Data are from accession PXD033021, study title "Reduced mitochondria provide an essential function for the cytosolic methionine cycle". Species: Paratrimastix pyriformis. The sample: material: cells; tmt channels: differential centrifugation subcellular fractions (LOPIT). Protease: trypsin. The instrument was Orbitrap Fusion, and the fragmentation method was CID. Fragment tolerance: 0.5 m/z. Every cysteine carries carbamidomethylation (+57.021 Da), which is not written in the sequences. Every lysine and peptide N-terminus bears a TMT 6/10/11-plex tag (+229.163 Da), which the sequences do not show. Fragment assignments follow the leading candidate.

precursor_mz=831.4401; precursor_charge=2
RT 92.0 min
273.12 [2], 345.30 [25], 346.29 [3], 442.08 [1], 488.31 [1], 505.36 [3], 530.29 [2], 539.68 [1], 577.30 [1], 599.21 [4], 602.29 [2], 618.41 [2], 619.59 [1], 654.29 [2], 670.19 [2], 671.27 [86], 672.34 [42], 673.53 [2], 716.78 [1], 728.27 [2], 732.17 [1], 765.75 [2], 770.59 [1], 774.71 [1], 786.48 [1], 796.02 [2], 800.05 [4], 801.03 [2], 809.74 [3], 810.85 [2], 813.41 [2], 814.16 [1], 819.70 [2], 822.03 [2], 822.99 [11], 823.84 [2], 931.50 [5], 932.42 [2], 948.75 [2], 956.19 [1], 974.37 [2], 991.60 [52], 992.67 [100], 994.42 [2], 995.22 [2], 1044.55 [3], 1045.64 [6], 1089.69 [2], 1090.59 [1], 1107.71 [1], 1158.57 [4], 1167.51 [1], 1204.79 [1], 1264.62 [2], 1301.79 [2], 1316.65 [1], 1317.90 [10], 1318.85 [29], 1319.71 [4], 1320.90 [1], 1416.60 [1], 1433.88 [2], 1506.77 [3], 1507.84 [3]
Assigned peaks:
- b1, 345.30
- y5, 505.36
- b4-NH3, 654.29
- b4, 671.27
- b4 M+1, 672.34
- b6, 931.50
- b6 M+1, 932.42
- y9, 991.60
- b7, 1044.55
- y12, 1317.90
Rank 1: DPNDPYLLTGATR, very strong
PTMs: only the fixed ones | Formula: C70[13C]4H117N18[15N]O24 | Bonds covered: 5 of 12 | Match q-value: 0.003 | Precursor neutral mass: 1660.866 Da | Order not shown by the fragments: P2-D4, P5-Y6, T9-R13